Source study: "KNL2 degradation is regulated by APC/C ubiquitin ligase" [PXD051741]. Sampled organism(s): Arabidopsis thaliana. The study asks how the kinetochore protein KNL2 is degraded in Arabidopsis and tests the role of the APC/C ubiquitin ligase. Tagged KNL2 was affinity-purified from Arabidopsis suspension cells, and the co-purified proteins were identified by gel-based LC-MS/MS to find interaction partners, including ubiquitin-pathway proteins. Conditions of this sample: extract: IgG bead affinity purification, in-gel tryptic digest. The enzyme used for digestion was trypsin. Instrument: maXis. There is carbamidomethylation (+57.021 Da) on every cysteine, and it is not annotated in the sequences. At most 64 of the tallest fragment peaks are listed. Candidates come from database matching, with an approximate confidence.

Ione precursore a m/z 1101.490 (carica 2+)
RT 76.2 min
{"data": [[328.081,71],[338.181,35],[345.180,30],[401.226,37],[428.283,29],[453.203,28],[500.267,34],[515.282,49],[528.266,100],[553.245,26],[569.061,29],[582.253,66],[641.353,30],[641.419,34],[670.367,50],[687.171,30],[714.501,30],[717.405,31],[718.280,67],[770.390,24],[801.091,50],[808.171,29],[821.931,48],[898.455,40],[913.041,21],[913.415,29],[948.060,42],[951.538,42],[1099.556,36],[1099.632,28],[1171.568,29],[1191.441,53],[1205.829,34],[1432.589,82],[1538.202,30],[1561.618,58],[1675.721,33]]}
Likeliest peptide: DIEGLLEQLDDESYEDYR (probable)
Calculated monoisotopic mass: 2200.9648 Da; Share of listed intensity explained: 36%; Cleavages seen: 8 of 17; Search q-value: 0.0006; Precursor neutral mass: 2200.965 Da
Fragment annotation: [(338.181, "y2"), (453.203, "y3"), (500.267, "a5"), (528.266, "b5"), (582.253, "y4"), (641.353, "b6"), (770.390, "b7"), (898.455, "b8"), (1191.441, "y9"), (1432.589, "y11"), (1561.618, "y12")]